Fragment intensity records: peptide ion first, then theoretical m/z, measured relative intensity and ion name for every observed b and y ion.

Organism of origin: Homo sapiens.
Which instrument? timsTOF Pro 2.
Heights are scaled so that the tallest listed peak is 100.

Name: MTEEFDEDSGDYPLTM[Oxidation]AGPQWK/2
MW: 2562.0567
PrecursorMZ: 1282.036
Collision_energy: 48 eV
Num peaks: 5
333.192 66 y2
615.325 100 y5
686.362 75 y6
1084.378 64 b9
1144.582 44 y10

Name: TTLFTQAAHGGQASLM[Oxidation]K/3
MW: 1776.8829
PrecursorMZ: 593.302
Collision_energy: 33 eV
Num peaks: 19
203.103 53 b2
294.148 77 y2
407.232 59 y3
472.735 79 y9(2+)
494.264 61 y4
564.303 87 b5
565.301 51 y5
607.801 87 y12(2+)
658.325 91 y13(2+)
692.361 97 b6
731.859 94 y14(2+)
750.381 68 y7
763.398 99 b7
788.401 100 y15(2+)
807.403 61 y8
944.462 48 y9
1015.499 53 y10
1086.536 72 y11
1315.642 60 y13

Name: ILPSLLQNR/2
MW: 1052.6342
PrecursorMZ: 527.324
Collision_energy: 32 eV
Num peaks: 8
227.175 29 b2
417.220 14 y3
524.344 21 b5
530.305 47 y4
643.389 28 y5
730.421 98 y6
827.473 100 y7
940.557 29 y8

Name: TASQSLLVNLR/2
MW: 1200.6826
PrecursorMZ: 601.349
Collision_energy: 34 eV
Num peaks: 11
288.203 16 y2
402.246 40 y3
475.215 17 b5
501.314 97 y4
588.299 14 b6
614.398 80 y5
727.482 100 y6
814.515 71 y7
914.494 17 b9
942.573 12 y8
1029.605 28 y9

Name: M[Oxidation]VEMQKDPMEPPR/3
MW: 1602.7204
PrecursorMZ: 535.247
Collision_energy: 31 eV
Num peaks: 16
363.684 59 y6(2+)
369.224 100 y3
376.154 51 b3
439.691 79 b7(2+)
485.245 36 y8(2+)
498.267 34 y4
507.194 40 b4
549.274 90 y9(2+)
614.794 49 y10(2+)
629.308 65 y5
679.316 42 y11(2+)
726.360 43 y6
841.387 36 y7
878.375 16 b7
969.482 41 y8
1097.541 32 y9

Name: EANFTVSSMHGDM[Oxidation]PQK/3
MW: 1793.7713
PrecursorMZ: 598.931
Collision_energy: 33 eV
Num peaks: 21
315.130 22 b3
372.224 19 y3
414.687 82 y7(2+)
480.207 100 y8(2+)
519.260 32 y4
523.723 30 y9(2+)
563.246 48 b5
567.239 39 y10(2+)
581.253 59 b11(2+)
616.774 46 y11(2+)
667.297 95 y12(2+)
691.308 50 y6
740.832 43 y13(2+)
797.853 41 y14(2+)
828.367 36 y7
833.372 36 y15(2+)
959.407 25 y8
967.419 24 b9
1046.439 7 y9
1133.471 18 y10
1232.540 32 y11

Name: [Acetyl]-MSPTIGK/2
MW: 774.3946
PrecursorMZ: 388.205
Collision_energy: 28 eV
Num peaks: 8
204.134 53 y2
317.218 63 y3
358.143 56 b3
418.266 100 y4
459.191 46 b4
515.319 41 y5
572.275 39 b5
629.296 45 b6

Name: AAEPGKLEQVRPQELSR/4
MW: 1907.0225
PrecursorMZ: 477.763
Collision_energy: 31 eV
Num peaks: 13
369.177 40 b4
443.249 46 y7(2+)
492.783 25 y8(2+)
554.293 22 b6
556.812 45 y9(2+)
621.333 56 y10(2+)
632.336 15 y5
677.875 64 y11(2+)
729.389 37 y6
741.923 46 y12(2+)
767.405 23 b14(2+)
770.434 100 y13(2+)
818.960 26 y14(2+)

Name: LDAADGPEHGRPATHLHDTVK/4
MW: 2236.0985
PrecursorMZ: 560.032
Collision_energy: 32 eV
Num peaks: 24
229.118 4 b2
246.181 51 y2
300.155 69 b3
347.229 76 y3
371.193 51 b4
425.233 40 y7(2+)
462.256 44 y4
486.219 35 b5
543.241 85 b6
559.801 85 y10(2+)
560.263 71 b11(2+)
599.315 60 y5
640.294 54 b7
712.399 52 y6
734.892 100 y13(2+)
763.361 58 b15(2+)
799.413 37 y14(2+)
847.940 80 y15(2+)
849.458 69 y7
876.450 68 y16(2+)
933.964 49 y17(2+)
950.505 34 y8
969.482 65 y18(2+)
1331.718 21 y12

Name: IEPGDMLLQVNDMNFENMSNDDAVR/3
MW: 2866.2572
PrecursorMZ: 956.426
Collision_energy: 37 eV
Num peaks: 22
345.224 51 y3
512.235 77 b5
575.278 39 y5
643.276 47 b6
689.321 77 y6
706.299 85 y12(2+)
756.360 41 b7
771.819 34 y13(2+)
776.353 39 y7
869.444 100 b8
886.354 96 y15(2+)
907.394 58 y8
935.888 83 y16(2+)
997.502 78 b9
999.918 75 y17(2+)
1021.437 32 y9
1056.460 45 y18(2+)
1096.571 62 b10
1150.479 62 y10
1178.522 65 y20(2+)
1210.614 85 b11
1297.548 42 y11

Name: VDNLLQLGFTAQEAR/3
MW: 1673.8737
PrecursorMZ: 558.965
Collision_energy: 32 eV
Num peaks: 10
246.156 43 y2
329.146 44 b3
375.199 94 y3
503.257 100 y4
555.314 42 b5
574.294 73 y5
675.342 40 y6
683.372 75 b6
822.410 50 y7
879.432 38 y8